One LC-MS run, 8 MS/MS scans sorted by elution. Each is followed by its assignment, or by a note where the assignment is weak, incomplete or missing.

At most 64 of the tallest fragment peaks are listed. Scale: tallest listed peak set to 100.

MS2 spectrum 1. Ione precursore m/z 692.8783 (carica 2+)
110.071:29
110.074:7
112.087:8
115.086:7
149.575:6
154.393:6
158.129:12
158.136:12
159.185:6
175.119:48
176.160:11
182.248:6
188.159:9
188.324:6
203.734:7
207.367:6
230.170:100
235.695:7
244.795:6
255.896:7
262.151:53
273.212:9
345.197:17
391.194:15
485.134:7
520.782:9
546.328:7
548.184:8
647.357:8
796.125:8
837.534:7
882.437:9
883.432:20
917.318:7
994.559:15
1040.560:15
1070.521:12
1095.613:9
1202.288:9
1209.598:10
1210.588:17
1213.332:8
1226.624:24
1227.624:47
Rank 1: (tmt)-DK(tmt)YEESR (0.55) or none of these (0.45)
Labelled peaks: 112.087 imm(R-NH3); 175.119 y1; 230.170 intact tag; 262.151 y2; 345.197 b1; 391.194 y3; 520.782 y6++; 994.559 b4; 1040.560 y6

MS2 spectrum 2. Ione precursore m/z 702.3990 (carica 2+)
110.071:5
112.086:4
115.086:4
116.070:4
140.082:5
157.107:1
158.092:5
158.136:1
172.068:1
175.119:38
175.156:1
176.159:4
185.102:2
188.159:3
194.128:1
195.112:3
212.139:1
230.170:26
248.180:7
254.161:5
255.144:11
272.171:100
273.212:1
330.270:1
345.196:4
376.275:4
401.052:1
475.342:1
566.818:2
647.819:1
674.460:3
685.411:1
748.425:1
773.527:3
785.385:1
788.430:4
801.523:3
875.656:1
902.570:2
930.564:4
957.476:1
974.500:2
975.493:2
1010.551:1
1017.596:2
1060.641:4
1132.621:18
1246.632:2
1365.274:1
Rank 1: (tmt)-DK(tmt)VESDPR (0.85) or none of these (0.15)
Modified residues: a TMT 6/10/11-plex tag on the N-terminus and a TMT 6/10/11-plex tag on K2
Formula: C54[13C]8H104N14[15N]2O20
Protein's organism: Homo sapiens
Labelled peaks: 112.086 imm(R-NH3); 157.107 y1-H2O; 158.092 y1-NH3; 175.119 y1; 230.170 intact tag; 254.161 y2-H2O; 255.144 y2-NH3; 272.171 y2; 345.196 b1; 566.818 b6++; 674.460 a2; 773.527 a3; 801.523 b3; 902.570 a4; 930.564 b4; 1017.596 b5; 1132.621 b6

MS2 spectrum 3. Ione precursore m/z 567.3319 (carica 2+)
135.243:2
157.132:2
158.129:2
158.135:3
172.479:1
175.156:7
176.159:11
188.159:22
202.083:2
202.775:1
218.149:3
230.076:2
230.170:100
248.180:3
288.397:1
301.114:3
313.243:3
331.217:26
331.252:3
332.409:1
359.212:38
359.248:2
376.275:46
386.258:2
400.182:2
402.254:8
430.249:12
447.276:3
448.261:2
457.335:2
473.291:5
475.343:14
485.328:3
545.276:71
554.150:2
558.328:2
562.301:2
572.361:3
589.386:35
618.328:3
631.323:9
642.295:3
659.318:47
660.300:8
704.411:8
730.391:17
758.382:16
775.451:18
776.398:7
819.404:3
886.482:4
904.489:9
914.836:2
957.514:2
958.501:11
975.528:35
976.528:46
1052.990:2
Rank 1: no peptide assigned

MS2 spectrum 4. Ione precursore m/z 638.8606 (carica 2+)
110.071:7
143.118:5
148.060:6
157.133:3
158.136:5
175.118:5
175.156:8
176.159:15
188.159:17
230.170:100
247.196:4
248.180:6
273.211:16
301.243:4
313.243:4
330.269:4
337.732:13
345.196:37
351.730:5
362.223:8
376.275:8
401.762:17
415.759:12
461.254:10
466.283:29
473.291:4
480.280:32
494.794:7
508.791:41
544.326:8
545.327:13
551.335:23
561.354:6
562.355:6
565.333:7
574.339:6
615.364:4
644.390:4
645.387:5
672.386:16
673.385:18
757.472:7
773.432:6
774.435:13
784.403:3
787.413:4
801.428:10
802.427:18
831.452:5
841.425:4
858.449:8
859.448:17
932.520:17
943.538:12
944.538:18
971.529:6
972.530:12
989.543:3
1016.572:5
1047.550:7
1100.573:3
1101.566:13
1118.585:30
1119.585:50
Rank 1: (tmt)-DK(tmt)QEGIE (0.25) or none of these (0.75)
Labelled peaks: 148.060 y1; 230.170 intact tag; 345.196 b1; 480.280 b4++; 508.791 b5++; 565.333 b6++; 932.520 y6; 1016.572 b5

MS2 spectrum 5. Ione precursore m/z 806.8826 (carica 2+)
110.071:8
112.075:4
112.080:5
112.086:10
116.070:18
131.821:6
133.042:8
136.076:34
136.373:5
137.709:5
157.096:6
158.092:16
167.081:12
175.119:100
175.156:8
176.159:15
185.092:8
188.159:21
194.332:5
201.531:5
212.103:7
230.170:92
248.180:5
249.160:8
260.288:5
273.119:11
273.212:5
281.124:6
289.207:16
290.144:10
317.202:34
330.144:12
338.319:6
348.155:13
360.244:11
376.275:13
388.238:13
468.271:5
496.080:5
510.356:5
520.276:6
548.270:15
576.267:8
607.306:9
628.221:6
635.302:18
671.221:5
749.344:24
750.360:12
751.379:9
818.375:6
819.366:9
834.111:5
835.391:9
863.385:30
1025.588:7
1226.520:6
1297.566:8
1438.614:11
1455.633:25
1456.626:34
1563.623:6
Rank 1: (tmt)-SAC(cam)SNNPSYIDR (0.95)
Modified residues: a TMT 6/10/11-plex tag on the N-terminus and carbamidomethylation on C3
Formula: C63[13C]4H106N19[15N]O24S
Protein's organism: Homo sapiens
Labelled peaks: 112.086 imm(R-NH3); 133.042 imm(C(cam)); 136.076 imm(Y); 158.092 y1-NH3; 175.119 y1; 230.170 intact tag; 273.119 y2-NH3; 289.207 a1; 290.144 y2; 317.202 b1; 330.144 internal PSY-H2O; 348.155 internal PSY; 360.244 a2; 388.238 b2; 520.276 a3; 548.270 b3; 576.267 internal PSYID; 607.306 a4; 635.302 b4; 749.344 b5; 835.391 a6; 863.385 b6

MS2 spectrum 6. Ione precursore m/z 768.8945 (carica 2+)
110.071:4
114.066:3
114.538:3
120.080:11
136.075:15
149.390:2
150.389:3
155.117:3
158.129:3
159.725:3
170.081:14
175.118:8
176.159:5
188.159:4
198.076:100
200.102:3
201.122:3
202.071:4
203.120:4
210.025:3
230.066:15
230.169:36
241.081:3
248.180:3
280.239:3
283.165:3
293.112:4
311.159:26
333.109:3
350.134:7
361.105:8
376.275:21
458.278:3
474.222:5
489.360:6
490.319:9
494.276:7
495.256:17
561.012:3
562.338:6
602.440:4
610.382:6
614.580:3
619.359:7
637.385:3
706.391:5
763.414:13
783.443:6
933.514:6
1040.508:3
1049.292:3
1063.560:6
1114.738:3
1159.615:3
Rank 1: not identified

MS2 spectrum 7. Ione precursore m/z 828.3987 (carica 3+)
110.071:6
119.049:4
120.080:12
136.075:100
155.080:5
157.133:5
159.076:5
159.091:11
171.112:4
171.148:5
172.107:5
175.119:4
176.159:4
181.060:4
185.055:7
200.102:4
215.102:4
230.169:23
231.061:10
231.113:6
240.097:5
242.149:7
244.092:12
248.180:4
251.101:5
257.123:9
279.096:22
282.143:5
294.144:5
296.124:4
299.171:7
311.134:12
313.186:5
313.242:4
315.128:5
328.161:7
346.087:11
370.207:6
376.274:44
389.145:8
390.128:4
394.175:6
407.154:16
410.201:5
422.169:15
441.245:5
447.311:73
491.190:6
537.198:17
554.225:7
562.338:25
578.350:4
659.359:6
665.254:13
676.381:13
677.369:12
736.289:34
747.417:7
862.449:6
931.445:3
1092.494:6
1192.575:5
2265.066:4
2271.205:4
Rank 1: unknown

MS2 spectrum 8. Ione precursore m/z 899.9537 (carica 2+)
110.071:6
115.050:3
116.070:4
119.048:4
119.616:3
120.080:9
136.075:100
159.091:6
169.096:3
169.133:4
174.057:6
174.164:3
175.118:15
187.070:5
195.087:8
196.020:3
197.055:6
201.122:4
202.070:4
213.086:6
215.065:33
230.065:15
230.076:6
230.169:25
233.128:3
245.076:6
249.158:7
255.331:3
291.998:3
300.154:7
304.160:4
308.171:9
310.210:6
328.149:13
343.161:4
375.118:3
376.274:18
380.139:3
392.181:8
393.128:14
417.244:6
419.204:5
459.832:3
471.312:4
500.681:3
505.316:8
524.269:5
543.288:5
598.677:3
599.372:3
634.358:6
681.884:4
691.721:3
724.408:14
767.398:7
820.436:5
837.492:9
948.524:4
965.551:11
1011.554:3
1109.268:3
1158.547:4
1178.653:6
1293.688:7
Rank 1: no confident match

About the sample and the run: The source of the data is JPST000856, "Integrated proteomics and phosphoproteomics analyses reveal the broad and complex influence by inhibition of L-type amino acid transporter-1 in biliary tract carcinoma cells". The biological material was derived from Homo sapiens. Cells treated with JPH203 for 1 day; proteins digested, TMT-labelled, phosphopeptides enriched by immobilized metal affinity chromatography (IMAC) or whole proteome analysed; fractionated; LC-MS/MS on Q Exactive with MS2-based TMT quantitation. The sample was digested using trypsin. For these measurements the instrument was Q Exactive.